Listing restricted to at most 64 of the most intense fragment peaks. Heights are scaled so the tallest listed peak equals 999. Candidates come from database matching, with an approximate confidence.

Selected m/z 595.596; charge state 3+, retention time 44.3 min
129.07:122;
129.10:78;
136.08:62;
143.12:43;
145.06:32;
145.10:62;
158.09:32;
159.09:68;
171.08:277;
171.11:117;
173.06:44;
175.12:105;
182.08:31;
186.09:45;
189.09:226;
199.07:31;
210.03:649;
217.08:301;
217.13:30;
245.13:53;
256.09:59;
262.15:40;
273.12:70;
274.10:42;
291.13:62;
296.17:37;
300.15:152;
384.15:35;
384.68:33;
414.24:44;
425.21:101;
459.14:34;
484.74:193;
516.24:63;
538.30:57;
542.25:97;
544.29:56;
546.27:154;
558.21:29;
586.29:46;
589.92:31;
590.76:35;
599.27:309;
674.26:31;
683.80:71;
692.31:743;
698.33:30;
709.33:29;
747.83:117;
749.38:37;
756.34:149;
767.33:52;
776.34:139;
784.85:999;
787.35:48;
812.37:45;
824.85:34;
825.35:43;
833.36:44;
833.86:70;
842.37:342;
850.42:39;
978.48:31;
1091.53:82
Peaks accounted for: 136.08 (imm. Y); 145.06 (int DG-CO); 158.09 (y1-NH3); 159.09 (imm. W); 173.06 (int DG); 175.12 (y1); 186.09 (int GQ); 189.09 (a2); 199.07 (b2-H2O); 217.08 (b2); 245.13 (y2-NH3); 256.09 (b3-H2O); 262.15 (y2); 274.10 (b3); 384.15 (b4-H2O); 425.21 (y3); 484.74 (y7^2+); 538.30 (y4); 542.25 (y8^2+); 589.92 (precursor-NH3^3+); 590.76 (y9-NH3^2+); 599.27 (y9^2+); 683.80 (y10-NH3^2+); 692.31 (y10^2+); 698.33 (y5); 747.83 (y11-NH3^2+); 756.34 (y11^2+); 776.34 (y12-NH3^2+); 784.85 (y12^2+); 812.37 (y6); 833.36 (y13-H2O^2+); 833.86 (y13-NH3^2+); 842.37 (y13^2+)
Peptide: TDGQWNDRNC[Carbamidomethyl]LYSR
Match confidence: secure
Calculated mass: 1783.7696 Da; Backbone bonds with an ion: 13 of 13; Neutral mass: 1783.766 Da; Order taken from the database: none

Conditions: Sample source (organism): Homo sapiens. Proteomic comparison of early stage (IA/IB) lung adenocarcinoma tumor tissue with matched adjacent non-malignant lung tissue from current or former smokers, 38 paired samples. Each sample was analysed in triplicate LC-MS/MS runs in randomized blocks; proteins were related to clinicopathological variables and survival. Precursors were fragmented using HCD.